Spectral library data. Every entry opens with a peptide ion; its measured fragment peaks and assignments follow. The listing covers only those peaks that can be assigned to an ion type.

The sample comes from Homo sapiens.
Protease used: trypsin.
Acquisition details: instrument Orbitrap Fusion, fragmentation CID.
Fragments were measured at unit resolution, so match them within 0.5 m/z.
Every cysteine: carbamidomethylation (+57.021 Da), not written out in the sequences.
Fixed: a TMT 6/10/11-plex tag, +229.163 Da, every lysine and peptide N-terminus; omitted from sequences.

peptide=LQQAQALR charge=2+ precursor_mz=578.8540
175.1 10 y1
315.3 11 a1
342.3 7 y3-NH3
343.4 27 b1
487.3 7 y4
570.3 100 precursor-H2O 2+
599.3 21 b3
670.4 27 b4
686.4 12 y6
798.3 34 b5
799.4 7 b5 iso1
814.5 50 y7
869.4 46 b6
982.4 48 b7
Est. probability: 99%